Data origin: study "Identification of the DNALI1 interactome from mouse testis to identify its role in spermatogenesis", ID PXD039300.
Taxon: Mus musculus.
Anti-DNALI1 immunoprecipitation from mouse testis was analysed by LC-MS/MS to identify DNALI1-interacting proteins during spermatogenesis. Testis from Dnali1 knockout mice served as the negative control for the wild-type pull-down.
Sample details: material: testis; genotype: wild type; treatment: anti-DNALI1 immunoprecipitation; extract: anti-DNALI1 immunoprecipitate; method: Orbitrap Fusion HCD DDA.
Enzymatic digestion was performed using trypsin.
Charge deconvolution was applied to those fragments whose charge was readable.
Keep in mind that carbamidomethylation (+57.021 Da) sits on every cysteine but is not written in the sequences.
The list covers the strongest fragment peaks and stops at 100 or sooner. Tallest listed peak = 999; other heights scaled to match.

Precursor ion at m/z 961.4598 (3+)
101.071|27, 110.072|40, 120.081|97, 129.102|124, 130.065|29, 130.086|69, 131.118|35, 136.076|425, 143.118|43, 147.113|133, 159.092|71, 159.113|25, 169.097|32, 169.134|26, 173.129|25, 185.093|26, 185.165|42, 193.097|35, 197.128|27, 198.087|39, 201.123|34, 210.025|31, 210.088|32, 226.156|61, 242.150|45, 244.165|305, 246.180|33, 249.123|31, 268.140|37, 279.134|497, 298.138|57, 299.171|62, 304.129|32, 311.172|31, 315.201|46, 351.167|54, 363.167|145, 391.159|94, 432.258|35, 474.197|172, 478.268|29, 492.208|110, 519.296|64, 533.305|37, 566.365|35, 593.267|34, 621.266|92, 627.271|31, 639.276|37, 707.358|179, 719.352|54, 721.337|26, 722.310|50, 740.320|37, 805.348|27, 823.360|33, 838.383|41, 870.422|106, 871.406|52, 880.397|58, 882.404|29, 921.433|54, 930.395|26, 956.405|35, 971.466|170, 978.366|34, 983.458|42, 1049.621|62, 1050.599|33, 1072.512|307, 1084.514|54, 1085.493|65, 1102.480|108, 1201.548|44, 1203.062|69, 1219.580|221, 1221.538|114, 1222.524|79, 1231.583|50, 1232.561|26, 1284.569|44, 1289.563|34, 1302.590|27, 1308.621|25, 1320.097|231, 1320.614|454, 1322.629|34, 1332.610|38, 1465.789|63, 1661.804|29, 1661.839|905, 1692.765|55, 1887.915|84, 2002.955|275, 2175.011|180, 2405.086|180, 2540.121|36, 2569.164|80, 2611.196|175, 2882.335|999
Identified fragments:
147.113: y1 +K
244.165: y2 +P
315.201: y3 +A
478.268: y4 +Y
880.397: y8
1221.538: y11 +PED
268.140: b2 +[-17.0265]-QR
921.433: b8
1661.839: b14
1887.915: b16 +PE
2002.955: b17 +D
2175.011: b19 +GD
2405.086: b21 +TE
1203.062: b21^2+
1284.569: b22^2+ +Y
1320.097: b23^2+ +A
129.102: y1-18
130.086: y1-17
226.156: y2-18
823.360: y15-17^2+
2882.335: prec
299.171: internal QGL
101.071: Imm-Q
136.076: Imm-Y
159.092: Imm-W
Proposed sequence: [-17.0265]-QRPEQGLEWIGRIDPEDGDTEYAPK
Assignment confidence: 0.90
Other contenders: n/a
Molecular formula: C126H188N34O44 | Calculated mass: 2881.3519 Da | Mass error: +2.0 ppm | Intensity explained: 47% | Protein match: Immunoglobulin heavy variable 14-1 (Ighv14-1, A0A075B5R4) | Taxon: Mus musculus | Order not fixed by the main ion series: Q1-R2, P3-E8, W9-D14, P15-E16, G18-D19, T20-E21